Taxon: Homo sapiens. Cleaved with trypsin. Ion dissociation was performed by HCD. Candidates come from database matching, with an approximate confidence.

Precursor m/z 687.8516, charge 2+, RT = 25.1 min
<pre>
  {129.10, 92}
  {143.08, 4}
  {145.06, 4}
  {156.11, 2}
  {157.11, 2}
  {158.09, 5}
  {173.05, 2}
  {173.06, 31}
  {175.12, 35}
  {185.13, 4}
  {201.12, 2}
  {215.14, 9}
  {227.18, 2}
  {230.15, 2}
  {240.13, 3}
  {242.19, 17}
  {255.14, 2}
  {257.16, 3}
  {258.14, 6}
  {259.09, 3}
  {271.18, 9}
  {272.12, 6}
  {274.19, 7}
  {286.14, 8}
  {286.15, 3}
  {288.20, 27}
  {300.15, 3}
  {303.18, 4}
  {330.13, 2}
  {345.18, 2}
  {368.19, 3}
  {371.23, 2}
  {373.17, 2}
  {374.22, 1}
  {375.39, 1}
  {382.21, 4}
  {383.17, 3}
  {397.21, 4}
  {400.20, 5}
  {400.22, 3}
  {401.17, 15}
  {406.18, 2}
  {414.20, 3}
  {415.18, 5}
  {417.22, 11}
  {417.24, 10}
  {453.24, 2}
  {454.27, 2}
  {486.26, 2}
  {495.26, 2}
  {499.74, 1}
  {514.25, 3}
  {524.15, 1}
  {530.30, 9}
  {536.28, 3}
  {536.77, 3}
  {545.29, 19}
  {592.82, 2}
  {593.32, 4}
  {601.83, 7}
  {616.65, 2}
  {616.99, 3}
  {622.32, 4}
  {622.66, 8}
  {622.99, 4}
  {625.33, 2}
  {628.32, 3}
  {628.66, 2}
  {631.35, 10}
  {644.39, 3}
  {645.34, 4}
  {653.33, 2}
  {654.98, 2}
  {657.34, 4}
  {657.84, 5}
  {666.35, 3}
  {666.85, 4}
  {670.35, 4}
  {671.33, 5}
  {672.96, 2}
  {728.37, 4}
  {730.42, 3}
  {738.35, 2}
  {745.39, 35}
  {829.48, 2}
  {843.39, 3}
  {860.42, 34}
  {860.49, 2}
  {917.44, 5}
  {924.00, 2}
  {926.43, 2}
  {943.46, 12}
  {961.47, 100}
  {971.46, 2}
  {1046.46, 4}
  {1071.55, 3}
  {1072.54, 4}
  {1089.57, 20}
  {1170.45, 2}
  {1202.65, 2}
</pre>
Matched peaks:
* 175.12 = y1 +R
* 303.18 = y2 +Q
* 417.22 = y3 +N
* 530.30 = y4 +L
* 631.35 = y5 +T
* 745.39 = y6 +N
* 860.42 = y7 +D
* 961.47 = y8 +T
* 1089.57 = y9 +K
* 545.29 = y9²⁺
* 1202.65 = y10 +L
* 601.83 = y10²⁺
* 173.06 = b1 +[+43.0058]-E
* 286.14 = b2 +L
* 157.11 = y1-H2O
* 158.09 = y1-NH3
* 286.15 = y2-NH3
* 400.20 = y3-NH3
* 728.37 = y6-NH3
* 843.39 = y7-NH3
* 943.46 = y8-H2O
* 1071.55 = y9-H2O
* 536.28 = y9-H2O²⁺
* 592.82 = y10-H2O²⁺
* 397.21 = b3-NH3
* 414.20 = b7-H2O²⁺
* 145.06 = a1
* 258.14 = a2
* 215.14 = int. TL
* 230.15 = int. KT
* 242.19 = int. LK
* 345.18 = int. KTD
Suggested sequence: [+43.0058]-ELKTDNTLNQR - 0.99
Precursor mass error: -0.9 ppm | Explained intensity: 55% | Cleavages seen: 10 of 10 | Protein: Polypyrimidine tract-binding protein 2 (PTBP2, Q9UKA9) | Location: 135-145 | Precursor neutral mass: 1373.689 Da | Order not fixed by the main ion series: none